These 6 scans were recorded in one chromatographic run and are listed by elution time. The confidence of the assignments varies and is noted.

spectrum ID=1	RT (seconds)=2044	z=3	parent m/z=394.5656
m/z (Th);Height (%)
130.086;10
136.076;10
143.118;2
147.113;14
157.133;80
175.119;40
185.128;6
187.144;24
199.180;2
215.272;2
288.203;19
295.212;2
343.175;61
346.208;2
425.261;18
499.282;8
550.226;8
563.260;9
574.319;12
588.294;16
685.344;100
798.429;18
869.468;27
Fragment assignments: [(685.344, "y5"), (157.133, "a2"), (343.175, "y5(2+)"), (175.119, "y1"), (869.468, "y7"), (288.203, "y2"), (798.429, "y6"), (425.261, "y3"), (588.294, "y4"), (499.282, "y8(2+)"), (185.128, "b2"), (295.212, "b3-H2O")]
Candidate peptides:
1. ALKALPM(+31.99)HIR - fairly high
Mods: dioxidation on M7
Molecular formula: C52H92N16O13S

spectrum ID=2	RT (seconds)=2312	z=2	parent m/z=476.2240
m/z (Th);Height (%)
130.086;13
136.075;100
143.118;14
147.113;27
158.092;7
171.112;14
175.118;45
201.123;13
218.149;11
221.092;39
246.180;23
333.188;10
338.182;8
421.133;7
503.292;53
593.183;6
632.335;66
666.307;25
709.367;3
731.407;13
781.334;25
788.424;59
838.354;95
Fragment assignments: [(838.354, "y7"), (147.113, "y1"), (666.307, "y5"), (781.334, "y6"), (246.180, "y2"), (171.112, "b2"), (143.118, "a2"), (130.086, "y1-NH3"), (421.133, "int DSW(+31.99)")]
Candidate peptides:
1. LGDSW(+31.99)DVK - fairly high
Mods: dioxidation on W5
Molecular formula: C41H62N10O16

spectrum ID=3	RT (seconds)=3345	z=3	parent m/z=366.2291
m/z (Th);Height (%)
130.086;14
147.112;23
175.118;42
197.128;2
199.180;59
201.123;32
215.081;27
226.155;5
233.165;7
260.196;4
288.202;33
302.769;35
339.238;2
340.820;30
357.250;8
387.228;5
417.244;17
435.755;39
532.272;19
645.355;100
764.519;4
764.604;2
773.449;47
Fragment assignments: [(645.355, "y5"), (199.180, "a2"), (773.449, "y6"), (175.118, "y1"), (435.755, "y7(2+)"), (288.202, "y2"), (532.272, "y4"), (417.244, "y3"), (226.155, "int PK"), (387.228, "y6(2+)"), (339.238, "int LPK")]
Candidate peptides:
1. LLPKLDELR - high
Mods: none
Molecular formula: C50H89N13O14
Specificity: one end was not made by the enzyme

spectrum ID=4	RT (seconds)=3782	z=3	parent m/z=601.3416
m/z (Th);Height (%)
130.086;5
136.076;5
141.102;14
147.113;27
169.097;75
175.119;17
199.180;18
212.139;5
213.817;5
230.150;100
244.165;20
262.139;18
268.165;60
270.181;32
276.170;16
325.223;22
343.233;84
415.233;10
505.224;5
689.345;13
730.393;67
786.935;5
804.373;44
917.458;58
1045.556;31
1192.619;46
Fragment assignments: [(230.150, "b2"), (343.233, "b3"), (169.097, "int PA"), (730.393, "y13(2+)"), (268.165, "int PAV"), (917.458, "y8"), (1192.619, "y10"), (804.373, "y7"), (1045.556, "y9"), (147.113, "y1"), (325.223, "b3-H2O"), (262.139, "y2"), (276.170, "int FK"), (141.102, "int PA-CO"), (689.345, "y6"), (415.233, "int PAVF"), (212.139, "b2-H2O"), (505.224, "y4"), (786.935, "y14(2+)"), (130.086, "y1-NH3")]
Candidate peptides:
1. TKIPAVFKIDALNEN(+0.98)K - fairly high
Mods: deamidation on N15
Molecular formula: C82H136N20O25

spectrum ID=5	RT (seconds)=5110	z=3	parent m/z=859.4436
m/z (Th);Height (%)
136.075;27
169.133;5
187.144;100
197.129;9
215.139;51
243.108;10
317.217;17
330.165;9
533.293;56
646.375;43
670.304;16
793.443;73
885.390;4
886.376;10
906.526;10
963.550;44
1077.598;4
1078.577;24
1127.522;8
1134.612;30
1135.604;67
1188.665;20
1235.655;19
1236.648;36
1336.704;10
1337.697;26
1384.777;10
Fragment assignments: [(187.144, "a2"), (793.443, "y7"), (1135.604, "y11"), (533.293, "y5"), (215.139, "b2"), (963.550, "y9"), (646.375, "y6"), (1236.648, "y12"), (1337.697, "y13"), (1078.577, "y10"), (317.217, "y3"), (670.304, "b6"), (906.526, "y8"), (197.129, "b2-H2O"), (330.165, "b3"), (885.390, "b8")]
Candidate peptides:
1. TLN(+0.98)QPDSQLQLTTGN(+0.98)GLFLSEGLK - medium
2. TLNQ(+0.98)PDSQLQLTTGN(+0.98)GLFLSEGLK - very low

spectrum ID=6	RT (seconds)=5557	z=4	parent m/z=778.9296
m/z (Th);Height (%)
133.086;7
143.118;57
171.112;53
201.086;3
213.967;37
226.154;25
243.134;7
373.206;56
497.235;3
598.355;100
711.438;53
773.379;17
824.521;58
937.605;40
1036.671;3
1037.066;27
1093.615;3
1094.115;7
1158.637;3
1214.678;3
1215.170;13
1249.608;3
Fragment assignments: [(598.355, "y5"), (824.521, "y7"), (143.118, "a2"), (373.206, "y3"), (711.438, "y6"), (171.112, "b2"), (937.605, "y8"), (1037.066, "y18(2+)"), (226.154, "int PK"), (243.134, "int LE"), (1094.115, "y19(2+) M+1"), (1036.671, "y9"), (1093.615, "y19(2+)"), (201.086, "int AE"), (1214.678, "y21(2+)")]
Candidate peptides:
1. VAEGTQVLELP(+15.99)FKGDDITM(+15.99)VLILPKPEK - very low

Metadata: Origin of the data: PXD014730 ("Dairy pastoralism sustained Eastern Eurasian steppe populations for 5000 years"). Material from Homo sapiens was analysed. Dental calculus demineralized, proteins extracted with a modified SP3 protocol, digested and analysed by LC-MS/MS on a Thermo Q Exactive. enzyme=trypsin. Source instrument: Q Exactive.